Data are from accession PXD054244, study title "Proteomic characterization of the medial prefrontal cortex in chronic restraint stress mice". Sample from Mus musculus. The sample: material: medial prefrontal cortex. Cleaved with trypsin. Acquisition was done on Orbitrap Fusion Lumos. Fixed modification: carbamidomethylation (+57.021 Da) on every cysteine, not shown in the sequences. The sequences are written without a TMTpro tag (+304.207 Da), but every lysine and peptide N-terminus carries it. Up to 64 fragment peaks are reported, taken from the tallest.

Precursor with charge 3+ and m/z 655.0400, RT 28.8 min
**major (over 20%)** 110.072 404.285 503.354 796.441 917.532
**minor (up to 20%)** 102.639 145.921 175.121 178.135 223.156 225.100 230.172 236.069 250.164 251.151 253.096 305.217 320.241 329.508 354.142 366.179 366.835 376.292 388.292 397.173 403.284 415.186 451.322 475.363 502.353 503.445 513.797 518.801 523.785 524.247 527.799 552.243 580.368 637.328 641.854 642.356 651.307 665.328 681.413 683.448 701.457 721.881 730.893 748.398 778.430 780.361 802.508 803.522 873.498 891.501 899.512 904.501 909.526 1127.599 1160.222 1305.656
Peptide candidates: {"VVPTTDHIDTEK": 0.99}
PTMs: only the fixed ones
Molecular formula: C74[13C]14H145N17[15N]4O28
Mass error: +3.2 ppm
Matched intensity: 83%
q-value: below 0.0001
Stretches of unproven order: P3-T4
Annotated peaks:
m/z 451.32: y1
m/z 580.37: y2
m/z 681.41: y3
m/z 796.44: y4
m/z 909.53: y5
m/z 404.29: b1
m/z 503.35: b2
m/z 701.46: b4
m/z 802.51: b5
m/z 917.53: b6
m/z 527.80: b7++
m/z 641.85: b9++
m/z 778.43: y4-H2O
m/z 721.88: y10-H2O++
m/z 683.45: b4-H2O
m/z 899.51: b6-H2O
m/z 376.29: a1
m/z 475.36: a2
m/z 223.16: HI-CO internal
m/z 225.10: DH-CO internal
m/z 251.15: HI internal
m/z 253.10: DH internal
m/z 354.14: TDH internal
m/z 366.18: DHI internal
m/z 415.19: PTTD internal
m/z 552.24: PTTDH internal
m/z 665.33: PTTDHI internal
m/z 110.07: H immonium
m/z 305.22: tag ion
m/z 642.36: b9++ iso1